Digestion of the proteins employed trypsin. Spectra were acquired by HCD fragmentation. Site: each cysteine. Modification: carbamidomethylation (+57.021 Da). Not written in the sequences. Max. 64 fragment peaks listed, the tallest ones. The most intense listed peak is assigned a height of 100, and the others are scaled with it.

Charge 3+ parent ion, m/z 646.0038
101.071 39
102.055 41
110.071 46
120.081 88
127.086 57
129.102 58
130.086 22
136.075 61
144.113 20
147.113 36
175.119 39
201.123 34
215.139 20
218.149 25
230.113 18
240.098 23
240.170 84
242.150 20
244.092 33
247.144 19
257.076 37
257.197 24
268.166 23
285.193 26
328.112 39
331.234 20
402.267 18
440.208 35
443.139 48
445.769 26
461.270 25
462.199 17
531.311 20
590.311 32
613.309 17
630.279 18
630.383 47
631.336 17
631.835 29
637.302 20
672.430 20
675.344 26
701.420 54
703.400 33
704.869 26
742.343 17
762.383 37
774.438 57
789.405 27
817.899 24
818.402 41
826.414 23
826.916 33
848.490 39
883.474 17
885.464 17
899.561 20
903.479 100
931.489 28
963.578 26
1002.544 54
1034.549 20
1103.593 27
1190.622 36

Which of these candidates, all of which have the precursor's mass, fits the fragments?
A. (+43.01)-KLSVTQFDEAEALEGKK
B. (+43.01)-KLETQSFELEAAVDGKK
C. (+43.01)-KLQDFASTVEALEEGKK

C, i.e. (+43.01)-KLQDFASTVEALEEGKK.

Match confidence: 0.98
Identified fragments:
mz,ion
101.07,imm(Q)
102.06,imm(E)
120.08,imm(F)
129.10,y1-H2O
130.09,y1-NH3
144.11,a1
147.11,y1
257.20,a2
268.17,b2-NH3
285.19,b2
461.27,y4
462.20,QDFA internal
590.31,y5
631.34,y12++
675.34,b5
703.40,y6
704.87,y13++
762.38,y14++
774.44,y7
817.90,y15-NH3++
818.40,y15-NH3++ isotope
826.41,y15++
826.92,y15++ isotope
885.46,y8-H2O
903.48,y8
1002.54,y9
1103.59,y10
1190.62,y11